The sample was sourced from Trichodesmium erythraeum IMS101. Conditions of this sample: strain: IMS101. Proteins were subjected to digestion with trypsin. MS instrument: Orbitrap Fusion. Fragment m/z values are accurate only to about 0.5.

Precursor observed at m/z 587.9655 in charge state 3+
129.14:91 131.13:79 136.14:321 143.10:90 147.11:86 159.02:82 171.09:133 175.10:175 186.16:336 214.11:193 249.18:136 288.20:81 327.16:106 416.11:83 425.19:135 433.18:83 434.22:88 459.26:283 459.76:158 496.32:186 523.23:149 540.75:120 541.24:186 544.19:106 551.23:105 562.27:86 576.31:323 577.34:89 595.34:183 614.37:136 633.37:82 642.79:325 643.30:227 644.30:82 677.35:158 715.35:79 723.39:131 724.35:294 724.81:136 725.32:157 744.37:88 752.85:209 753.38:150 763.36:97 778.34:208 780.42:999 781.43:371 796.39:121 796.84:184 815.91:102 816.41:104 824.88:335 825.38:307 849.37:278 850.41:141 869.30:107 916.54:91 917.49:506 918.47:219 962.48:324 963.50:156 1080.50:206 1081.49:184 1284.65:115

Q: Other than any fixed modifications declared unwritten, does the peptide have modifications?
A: None.

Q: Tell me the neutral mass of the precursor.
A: That works out to 1760.875 Da: (m/z − 1.00728) × 3.

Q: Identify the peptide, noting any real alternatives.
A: LGSGYGFYHGQVAHLR
Match confidence: 0.99
Runners-up: none found

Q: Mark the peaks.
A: 175.10 y1; 288.20 y2; 425.19 y3; 496.32 y4; 595.34 y5; 723.39 y6; 780.42 y7; 917.49 y8; 459.26 y8^2; 1080.50 y9; 541.24 y9^2; 614.37 y10^2; 1284.65 y11; 642.79 y11^2; 724.35 y12^2; 752.85 y13^2; 796.84 y14^2; 824.88 y15^2; 171.09 b2; 763.36 y7-17; 715.35 y12-18^2; 815.91 y15-18^2; 143.10 a2; 136.14 immonium Y; 781.43 y7 M+1; 918.47 y8 M+1

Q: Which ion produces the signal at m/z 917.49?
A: m/z 917.49 = y8; the last 8 residues (HGQVAHLR), charge 1+.

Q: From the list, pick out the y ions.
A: y1, y2, y3, y4, y5, y6, y7, y8, y9, y10, y11, y12, y13, y14 and y15.

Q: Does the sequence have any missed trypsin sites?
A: None.